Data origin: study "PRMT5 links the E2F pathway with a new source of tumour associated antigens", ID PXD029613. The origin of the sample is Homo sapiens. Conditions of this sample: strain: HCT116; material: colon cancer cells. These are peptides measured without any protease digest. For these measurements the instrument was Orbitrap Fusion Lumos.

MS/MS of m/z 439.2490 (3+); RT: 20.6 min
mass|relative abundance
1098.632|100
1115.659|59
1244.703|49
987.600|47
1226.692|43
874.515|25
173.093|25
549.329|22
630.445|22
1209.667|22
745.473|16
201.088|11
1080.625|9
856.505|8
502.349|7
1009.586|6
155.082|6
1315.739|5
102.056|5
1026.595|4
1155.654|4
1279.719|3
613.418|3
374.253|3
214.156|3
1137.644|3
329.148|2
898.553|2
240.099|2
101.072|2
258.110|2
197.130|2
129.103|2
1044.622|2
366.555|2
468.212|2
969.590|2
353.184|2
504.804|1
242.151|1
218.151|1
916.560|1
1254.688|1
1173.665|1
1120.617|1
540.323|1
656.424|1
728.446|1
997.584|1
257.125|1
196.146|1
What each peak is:
m/z 218.151: y2 +KA
m/z 374.253: y3 +R
m/z 502.349: y4 +K
m/z 630.445: y5 +K
m/z 745.473: y6 +D
m/z 874.515: y7 +E
m/z 987.600: y8 +L
m/z 1115.659: y9 +Q
m/z 1244.703: y10 +E
m/z 201.088: b2 +AE
m/z 329.148: b3 +Q
m/z 1226.692: b10
m/z 613.418: y5-17
m/z 728.446: y6-17
m/z 856.505: y7-18
m/z 969.590: y8-18
m/z 1098.632: y9-17
m/z 549.329: y9-18^2
m/z 1209.667: b10-17
m/z 173.093: a2
m/z 1315.739: p
m/z 214.156: internal QL-28
m/z 240.099: internal EQ-18
m/z 242.151: internal QL
m/z 258.110: internal EQ
m/z 101.072: immonium Q
m/z 102.056: immonium E
Possible sequences:
* AEQLEDKKRKA (confidence 0.99)
Modifications: none | Formula: C55H98N18O19 | Theoretical neutral mass: 1314.7256 Da | Mass error: -0.3 ppm | Cleavages seen: 10 of 10 | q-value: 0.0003 | Protein's organism: Homo sapiens | Neutral mass: 1314.725 Da